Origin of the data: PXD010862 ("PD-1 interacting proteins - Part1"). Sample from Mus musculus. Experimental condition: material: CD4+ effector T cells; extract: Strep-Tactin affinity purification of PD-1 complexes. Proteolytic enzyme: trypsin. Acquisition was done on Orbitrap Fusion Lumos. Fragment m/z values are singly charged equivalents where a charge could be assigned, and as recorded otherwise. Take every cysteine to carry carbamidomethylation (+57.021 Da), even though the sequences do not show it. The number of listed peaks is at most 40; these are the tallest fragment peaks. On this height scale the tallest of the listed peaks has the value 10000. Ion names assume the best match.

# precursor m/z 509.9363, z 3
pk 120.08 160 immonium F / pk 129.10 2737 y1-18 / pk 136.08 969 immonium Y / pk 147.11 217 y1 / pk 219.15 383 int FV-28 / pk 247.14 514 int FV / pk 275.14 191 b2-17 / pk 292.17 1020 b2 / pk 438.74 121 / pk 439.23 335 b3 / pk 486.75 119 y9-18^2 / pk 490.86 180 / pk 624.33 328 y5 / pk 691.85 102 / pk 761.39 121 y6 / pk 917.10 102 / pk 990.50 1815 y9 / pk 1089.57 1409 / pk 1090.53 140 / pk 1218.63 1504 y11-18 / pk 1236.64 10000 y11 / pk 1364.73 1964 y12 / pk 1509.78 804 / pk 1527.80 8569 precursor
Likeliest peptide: YKFVATGHGKYEK
Estimated confidence: 99%
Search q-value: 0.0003; Protein match: Lymphocyte-specific protein 1 (Lsp1, P19973); Protein positions: 309-321; Protein's organism: Mus musculus; Neutral mass: 1526.787 Da; Residues whose order the peaks leave open: A5-G7, G9-E12